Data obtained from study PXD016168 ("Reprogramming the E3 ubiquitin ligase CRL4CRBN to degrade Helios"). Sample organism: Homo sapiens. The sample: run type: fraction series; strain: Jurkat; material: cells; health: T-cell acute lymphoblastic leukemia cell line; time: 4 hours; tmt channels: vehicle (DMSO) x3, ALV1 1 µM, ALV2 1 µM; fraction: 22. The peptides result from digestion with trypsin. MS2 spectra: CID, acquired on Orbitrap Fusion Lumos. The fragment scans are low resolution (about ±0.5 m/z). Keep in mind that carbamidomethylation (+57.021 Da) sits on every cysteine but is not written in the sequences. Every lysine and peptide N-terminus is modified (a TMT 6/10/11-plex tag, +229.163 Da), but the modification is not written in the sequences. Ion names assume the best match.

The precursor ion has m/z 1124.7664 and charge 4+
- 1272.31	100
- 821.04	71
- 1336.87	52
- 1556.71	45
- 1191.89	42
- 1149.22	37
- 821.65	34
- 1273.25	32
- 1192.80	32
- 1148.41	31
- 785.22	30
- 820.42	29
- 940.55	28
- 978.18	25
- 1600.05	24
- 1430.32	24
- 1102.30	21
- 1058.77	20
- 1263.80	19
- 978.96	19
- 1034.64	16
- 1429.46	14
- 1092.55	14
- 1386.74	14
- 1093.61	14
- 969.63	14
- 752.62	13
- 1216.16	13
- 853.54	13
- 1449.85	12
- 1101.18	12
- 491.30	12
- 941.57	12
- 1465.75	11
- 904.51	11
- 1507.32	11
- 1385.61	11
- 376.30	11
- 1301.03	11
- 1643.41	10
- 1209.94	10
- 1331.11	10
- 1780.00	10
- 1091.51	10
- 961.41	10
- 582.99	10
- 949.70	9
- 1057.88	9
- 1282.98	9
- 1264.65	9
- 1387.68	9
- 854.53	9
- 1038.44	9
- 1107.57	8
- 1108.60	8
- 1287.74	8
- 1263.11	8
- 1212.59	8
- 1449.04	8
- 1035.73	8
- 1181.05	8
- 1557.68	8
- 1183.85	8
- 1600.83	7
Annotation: 376.30 = y1 +K; 491.30 = y2 +D; 752.62 = y4 +NF; 853.54 = y5 +T; 940.55 = y6 +S; 1212.59 = y9 +SGQ; 1386.74 = y11 +SS; 1272.31 = y21^2; 1301.03 = y22^2 +G; 1429.46 = y24^2 +PC; 582.99 = b10^2; 785.22 = b13^2 +FQE; 1034.64 = b18^2; 1091.51 = b19^2 +N; 1148.41 = b20^2 +L; 1191.89 = b21^2 +S; 1449.04 = b25^2; 1107.57 = y8-H2O; 1149.22 = y19-H2O^2; 820.42 = b6-H2O or b14^2; 854.53 = y5 13C; 941.57 = y6 13C; 1387.68 = y11 13C
Suggested sequence: SPEASHTGPAFQEAPCGNNLSCPQEDVSSSGQSTNFDK
Probability correct: 0.99
Modifications: only the fixed ones
Chemical formula: C181[13C]8H289N51[15N]2O70S2
Cleavages seen: 17 of 37
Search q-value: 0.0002
From protein: Little elongation complex subunit 1 (ICE1, Q9Y2F5)
Protein positions: 1470-1507